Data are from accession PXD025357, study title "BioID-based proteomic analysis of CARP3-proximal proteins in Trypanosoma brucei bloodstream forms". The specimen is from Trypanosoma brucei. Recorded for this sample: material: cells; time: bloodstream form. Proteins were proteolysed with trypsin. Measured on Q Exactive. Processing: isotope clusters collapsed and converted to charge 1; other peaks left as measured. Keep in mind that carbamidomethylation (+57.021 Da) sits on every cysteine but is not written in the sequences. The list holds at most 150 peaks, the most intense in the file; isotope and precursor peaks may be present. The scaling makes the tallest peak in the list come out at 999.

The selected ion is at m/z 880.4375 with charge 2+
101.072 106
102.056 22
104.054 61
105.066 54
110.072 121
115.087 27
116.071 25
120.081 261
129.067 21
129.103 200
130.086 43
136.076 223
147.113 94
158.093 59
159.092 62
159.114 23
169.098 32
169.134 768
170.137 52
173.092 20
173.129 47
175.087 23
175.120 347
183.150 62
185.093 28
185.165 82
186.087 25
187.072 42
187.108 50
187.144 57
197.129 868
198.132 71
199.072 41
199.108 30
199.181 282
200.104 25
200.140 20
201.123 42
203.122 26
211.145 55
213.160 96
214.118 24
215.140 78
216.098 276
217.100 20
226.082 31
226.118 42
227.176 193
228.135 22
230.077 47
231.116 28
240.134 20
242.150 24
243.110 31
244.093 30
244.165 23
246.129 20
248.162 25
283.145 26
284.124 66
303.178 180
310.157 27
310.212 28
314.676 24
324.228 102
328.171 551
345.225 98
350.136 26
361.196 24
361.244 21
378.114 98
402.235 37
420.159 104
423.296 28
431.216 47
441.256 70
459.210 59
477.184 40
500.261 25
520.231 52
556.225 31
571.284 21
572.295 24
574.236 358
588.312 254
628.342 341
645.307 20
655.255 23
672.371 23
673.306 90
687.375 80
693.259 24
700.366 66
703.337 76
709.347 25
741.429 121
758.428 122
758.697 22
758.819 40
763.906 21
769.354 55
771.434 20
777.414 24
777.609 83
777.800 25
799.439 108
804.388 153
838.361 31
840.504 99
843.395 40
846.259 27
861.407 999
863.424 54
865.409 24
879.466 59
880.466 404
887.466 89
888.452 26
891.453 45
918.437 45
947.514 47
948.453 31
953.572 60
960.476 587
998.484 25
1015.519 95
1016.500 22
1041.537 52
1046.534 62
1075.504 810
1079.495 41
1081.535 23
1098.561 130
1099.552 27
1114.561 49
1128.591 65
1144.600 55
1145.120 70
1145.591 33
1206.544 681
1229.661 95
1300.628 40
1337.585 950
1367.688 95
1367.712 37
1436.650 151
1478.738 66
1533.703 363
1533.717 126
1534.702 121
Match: ILPVMMDVGTDNEGLR
Certainty: almost certain
Also possible: none found
Modified residues: none | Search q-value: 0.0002 | Protein match: Malic enzyme (Tb11.02.3130, Q385M3) | Taxon: Trypanosoma brucei | Precursor neutral mass: 1758.860 Da | Residues whose order the peaks leave open: N12-E13, G14-L15
Fragment annotation:
861.407,y8
1337.585,y12
197.129,int PV
1075.504,y10
169.134,int PV-CO
1206.544,y11
960.476,y9
328.171,int PVM
1533.703,y14
574.236,int PVMMD
175.120,y1
199.181,a2
216.098,int NE-CO
588.312,y5
227.176,b2
804.388,y7
1436.650,y13
1534.702,y14 M+1
324.228,b3
345.225,y3
378.114,int MMD
673.306,int PVMMDV
703.337,y6
198.132,int PV M+1
441.256,int LPVM
183.150,int LP-CO
104.054,immonium M
459.210,int PVMM
158.093,y1-NH3
211.145,int LP
170.137,int PV-CO M+1
230.077,int DN
187.072,int EG
843.395,y8-H2O
477.184,int VMMD
226.082,int NE-H2O
244.093,int NE
423.296,b4
231.116,int VM
310.212,int LPV
203.122,int VM-CO
102.056,immonium E
571.284,y5-NH3
217.100,int NE-CO M+1